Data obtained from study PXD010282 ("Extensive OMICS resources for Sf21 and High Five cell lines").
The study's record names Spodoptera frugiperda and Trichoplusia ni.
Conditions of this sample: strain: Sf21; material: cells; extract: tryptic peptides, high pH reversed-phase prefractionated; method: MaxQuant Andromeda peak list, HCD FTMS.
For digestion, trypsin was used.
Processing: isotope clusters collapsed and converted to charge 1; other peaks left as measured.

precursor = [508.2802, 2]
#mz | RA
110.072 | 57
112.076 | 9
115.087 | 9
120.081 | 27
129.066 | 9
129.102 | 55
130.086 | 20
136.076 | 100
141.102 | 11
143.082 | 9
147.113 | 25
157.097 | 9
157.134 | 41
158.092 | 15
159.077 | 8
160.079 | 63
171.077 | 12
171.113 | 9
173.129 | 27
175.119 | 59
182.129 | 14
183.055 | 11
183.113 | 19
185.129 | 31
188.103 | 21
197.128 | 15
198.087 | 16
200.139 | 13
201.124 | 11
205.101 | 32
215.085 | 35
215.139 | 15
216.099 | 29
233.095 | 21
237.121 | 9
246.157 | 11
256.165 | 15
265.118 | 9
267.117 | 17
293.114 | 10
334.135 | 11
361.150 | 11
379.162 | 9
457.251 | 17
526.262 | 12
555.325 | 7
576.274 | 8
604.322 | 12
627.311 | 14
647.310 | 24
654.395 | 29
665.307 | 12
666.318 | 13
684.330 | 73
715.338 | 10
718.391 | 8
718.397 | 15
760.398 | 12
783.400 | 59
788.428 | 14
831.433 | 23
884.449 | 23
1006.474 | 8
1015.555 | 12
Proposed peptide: ALALANSEAR [60%] or LAALATQGDR [40%]
More than one peptide fits the precursor and some of the fragments.
Neutral mass: 1014.546 Da
Ion assignments for the leading candidate: a2+ (157.134); y1-NH3+ (158.092); y1+ (175.119); b2+ (185.129); y2+ (246.157); b3+ (256.165); y5+ (576.274); y6+ (647.310); y7+ (760.398); y8+ (831.433); precursor+ (1015.555)